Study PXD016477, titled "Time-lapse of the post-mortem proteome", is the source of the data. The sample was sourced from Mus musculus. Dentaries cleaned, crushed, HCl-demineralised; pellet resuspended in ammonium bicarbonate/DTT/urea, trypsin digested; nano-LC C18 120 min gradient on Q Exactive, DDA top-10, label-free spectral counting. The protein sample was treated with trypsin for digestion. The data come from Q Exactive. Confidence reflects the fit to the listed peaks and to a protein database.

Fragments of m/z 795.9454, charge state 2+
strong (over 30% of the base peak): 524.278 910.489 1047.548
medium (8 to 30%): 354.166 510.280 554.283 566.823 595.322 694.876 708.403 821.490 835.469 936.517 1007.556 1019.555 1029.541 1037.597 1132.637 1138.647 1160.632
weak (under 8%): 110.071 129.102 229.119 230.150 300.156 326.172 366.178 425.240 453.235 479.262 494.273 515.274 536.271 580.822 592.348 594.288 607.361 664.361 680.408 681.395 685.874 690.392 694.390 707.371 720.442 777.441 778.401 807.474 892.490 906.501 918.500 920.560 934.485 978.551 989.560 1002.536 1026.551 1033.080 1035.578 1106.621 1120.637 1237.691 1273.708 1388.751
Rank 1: (-17.03)-QELVTKIDHILDAL
Confidence in the match: probable, 90%
Competing matches: n/a
Modifications: cyclisation to pyroglutamate on the N-terminus
Formula: C72H119N17O23
Calculated monoisotopic mass: 1589.8665 Da
Precursor error: +6.1 ppm
Matched intensity: 66%
Bonds covered: 8 of 13
From protein: Dolichyl-diphosphooligosaccharide--protein glycosyltransferase subunit 1 (Rpn1, Q91YQ5)
Location: 595-608
Protein's organism: Mus musculus
Residues whose order the peaks leave open: Q1-L3, K6-D8, A13-L14
Peaks accounted for:
mz,ion
1047.548,b9+
910.489,b8+
524.278,b9++
1160.632,b10+
694.876,b12++
1019.555,a9+
1138.647,y10+
1029.541,b9-H2O+
1132.637,a10+
354.166,b3+
554.283,b5+
1037.597,y9+
479.262,internal IDHI
580.822,b10++
453.235,b4+
366.178,internal IDH
425.240,a4+
1273.708,b11+
685.874,b12-H2O++
1120.637,y10-H2O+
110.071,immonium H
494.273,internal KIDH
664.361,b6-H2O+
326.172,a3+
536.271,b5-H2O+
681.395,y6+
515.274,b9-H2O++
300.156,y3-H2O+
229.119,internal ID
1388.751,b12+
230.150,internal TK